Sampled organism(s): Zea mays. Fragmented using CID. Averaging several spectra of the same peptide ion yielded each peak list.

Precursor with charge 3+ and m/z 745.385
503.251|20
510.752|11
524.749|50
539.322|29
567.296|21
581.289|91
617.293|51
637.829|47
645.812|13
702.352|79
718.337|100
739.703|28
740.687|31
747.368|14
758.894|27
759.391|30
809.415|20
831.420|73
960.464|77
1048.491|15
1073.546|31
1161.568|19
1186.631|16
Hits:
1. DHDKPVQEVLIELTNGGVDR (0.90)
Theoretical neutral mass: 2233.1339 Da | Backbone bonds with an ion: 7 of 19 | Protein match: Alcohol dehydrogenase 2 (ADH2, P04707) | Location: 248-267 | Organism: Zea mays | Order not shown by the fragments: D1-V9, G16-R20
Labelled peaks: y5 at 503.251 | b9++ at 524.749 | b10++ at 581.289 | y6 at 617.293 | b11++ at 637.829 | b12++ at 702.352 | y7 at 718.337 | p-NH3+++ at 739.703 | b13++ at 758.894 | b13++ 13C at 759.391 | b14++ at 809.415 | y8 at 831.420 | y9 at 960.464 | b9 at 1048.491 | y10 at 1073.546 | b10 at 1161.568 | y11 at 1186.631